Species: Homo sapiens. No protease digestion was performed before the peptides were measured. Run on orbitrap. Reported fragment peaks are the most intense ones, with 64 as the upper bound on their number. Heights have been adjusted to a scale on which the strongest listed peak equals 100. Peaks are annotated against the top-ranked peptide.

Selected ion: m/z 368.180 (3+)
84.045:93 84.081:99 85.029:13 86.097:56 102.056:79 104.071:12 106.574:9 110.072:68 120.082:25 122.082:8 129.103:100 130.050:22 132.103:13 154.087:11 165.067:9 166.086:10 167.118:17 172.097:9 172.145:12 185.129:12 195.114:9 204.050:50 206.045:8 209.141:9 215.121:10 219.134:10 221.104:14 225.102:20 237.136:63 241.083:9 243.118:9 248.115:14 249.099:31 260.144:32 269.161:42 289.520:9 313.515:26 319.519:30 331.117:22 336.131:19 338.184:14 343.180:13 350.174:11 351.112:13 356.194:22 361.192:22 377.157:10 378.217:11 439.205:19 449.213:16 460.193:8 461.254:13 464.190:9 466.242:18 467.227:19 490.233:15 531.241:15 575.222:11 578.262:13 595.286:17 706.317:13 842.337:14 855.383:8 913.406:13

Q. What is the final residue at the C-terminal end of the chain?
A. Residue: leucine or isoleucine (L/I).

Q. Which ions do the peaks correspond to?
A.
132.103 → y1+ +L
219.134 → y2+ +S
356.194 → y3+ +H
260.144 → b2+ +KM
361.192 → b3+ +T
490.233 → b4+ +E
338.184 → y3-H2O+
466.242 → y4-H2O+
467.227 → y4-NH3+
595.286 → y5-H2O+
243.118 → b2-NH3+
343.180 → b3-H2O+
172.097 → b3-H2O++
84.045 → E-H2O immonium
84.081 → K-NH3 immonium
86.097 → L/I immonium
102.056 → E immonium
110.072 → H immonium

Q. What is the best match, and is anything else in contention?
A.
#1 KMTEEQHSL, 0.99

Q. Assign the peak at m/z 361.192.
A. The ion observed at m/z 361.192 is b3+. It represents the first 3 residues (KMT), charge 1+.

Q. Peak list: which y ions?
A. y1, y2 and y3.

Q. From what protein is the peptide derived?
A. Intraflagellar transport protein 74 homolog (IFT74, Q96LB3), residues 462 to 470.